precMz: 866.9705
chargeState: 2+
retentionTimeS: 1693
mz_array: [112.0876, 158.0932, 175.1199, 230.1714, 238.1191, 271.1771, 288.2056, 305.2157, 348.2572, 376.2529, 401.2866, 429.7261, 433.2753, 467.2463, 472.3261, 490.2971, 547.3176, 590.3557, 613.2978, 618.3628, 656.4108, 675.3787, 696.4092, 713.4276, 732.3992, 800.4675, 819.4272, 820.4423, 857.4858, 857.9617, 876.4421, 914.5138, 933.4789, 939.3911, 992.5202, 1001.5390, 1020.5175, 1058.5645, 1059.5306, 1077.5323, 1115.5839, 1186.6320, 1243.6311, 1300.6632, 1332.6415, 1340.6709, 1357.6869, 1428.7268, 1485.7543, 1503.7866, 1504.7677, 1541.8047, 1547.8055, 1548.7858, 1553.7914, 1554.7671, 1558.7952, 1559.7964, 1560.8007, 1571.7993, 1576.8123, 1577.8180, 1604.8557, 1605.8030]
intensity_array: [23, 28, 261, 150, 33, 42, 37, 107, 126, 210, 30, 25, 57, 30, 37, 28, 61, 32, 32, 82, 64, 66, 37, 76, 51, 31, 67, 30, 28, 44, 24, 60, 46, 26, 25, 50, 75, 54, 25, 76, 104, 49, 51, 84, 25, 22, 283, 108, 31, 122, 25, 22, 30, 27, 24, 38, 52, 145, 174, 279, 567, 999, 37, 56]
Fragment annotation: 175.1199: y1+; 288.2056: y2+; 401.2866: y3+; 472.3261: y4+; 656.4108: y6+; 713.4276: y7+; 800.4675: y8+; 857.4858: y9+; 914.5138: y10+; 1001.5390: y11+; 1058.5645: y12+; 1115.5839: y13+; 1186.6320: y14+; 1243.6311: y15+; 1300.6632: y16+; 1357.6869: y17+; 376.2529: b1+; 433.2753: b2+; 490.2971: b3+; 547.3176: b4+; 618.3628: b5+; 675.3787: b6+; 732.3992: b7+; 819.4272: b8+; 876.4421: b9+; 933.4789: b10+; 1020.5175: b11+; 1077.5323: b12+; 1332.6415: b15+; 158.0932: y1-NH3+; 271.1771: y2-NH3+; 696.4092: y7-NH3+; 1340.6709: y17-NH3+; 1059.5306: b12-H2O+; 348.2572: a1+; 857.9617: prec-H2O++; 112.0876: R-NH3 immonium; 305.2157: whole tag
First choice: [TMTpro]-AGGGAGGSGGSGPSAILR, 99%
Elemental formula: C65[13C]7H122N22[15N]2O25; Calculated mass: 1731.9188 Da; Precursor mass error: +4.4 ppm; Bond coverage: 16 of 17; Taxon: Mus musculus; Neutral mass: 1731.926 Da; Order not shown by the fragments: P13-S14

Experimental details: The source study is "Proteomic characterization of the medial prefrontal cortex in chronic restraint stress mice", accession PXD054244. The sample comes from Mus musculus. The sample: material: medial prefrontal cortex. The digesting enzyme was trypsin. The measurements were made on Orbitrap Fusion Lumos.